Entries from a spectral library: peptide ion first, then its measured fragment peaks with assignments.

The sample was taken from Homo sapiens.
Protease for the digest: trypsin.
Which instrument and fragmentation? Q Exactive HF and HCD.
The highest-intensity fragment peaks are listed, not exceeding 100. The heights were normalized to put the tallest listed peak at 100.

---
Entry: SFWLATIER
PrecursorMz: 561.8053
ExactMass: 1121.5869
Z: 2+
x: [84.045,84.082,86.085,86.097,87.057,88.041,101.072,102.056,104.054,110.072,112.089,115.087,116.072,120.081,122.082,129.067,129.103,130.066,130.087,131.119,132.082,133.044,136.076,143.119,144.081,147.113,155.083,157.135,159.092,169.133,170.062,171.113,171.149,173.129,175.088,175.120,183.117,183.150,185.131,185.164,187.085,187.145,199.181,200.141,201.124,207.114,211.145,214.117,214.158,215.139,219.175,221.131,223.109,226.118,229.116,230.114,234.124,235.108,242.152,243.139,247.109,249.129,255.151,261.160,268.172,272.178,283.146,287.140,300.168,304.165,305.154,313.186,334.157,376.164,404.239,417.247,421.188,436.242,486.305,518.298,534.282,544.282,547.305,569.295,571.316,583.332,589.333,589.548,618.391,660.333,697.335,702.417,718.342,746.417,803.418,859.482,860.509,881.490,888.500,981.522]
rel_int: [8,13,3,100,6,4,5,5,4,11,2,3,2,36,3,2,13,5,3,2,3,2,16,17,4,8,3,2,75,2,4,4,2,4,2,23,3,5,3,3,3,6,3,3,4,54,3,2,4,4,5,4,3,2,3,3,7,11,5,3,7,3,4,3,2,15,3,3,5,3,4,4,3,3,3,4,10,3,2,18,2,3,3,2,4,3,52,2,2,2,2,38,4,4,6,2,4,3,31,3]
annotation: ["immonium E-H2O",null,null,"immonium L/I",null,null,null,"immonium E",null,null,null,null,null,"immonium F",null,null,null,null,null,null,null,null,null,null,null,null,null,"int. LA-CO","immonium W",null,null,null,null,null,null,"y1",null,null,"int. LA",null,null,"int. TI-CO",null,null,null,"a2",null,null,null,"int. TI",null,null,null,null,null,null,null,"b2",null,null,null,null,null,null,null,null,null,"y2-NH3",null,"y2",null,null,"int. FW",null,null,"y3","b3","y7-NH3(2+)",null,"y4",null,null,null,null,"y5-H2O",null,"y5",null,null,null,null,"y6",null,null,null,null,null,null,"y7",null]
Posterior probability: 99%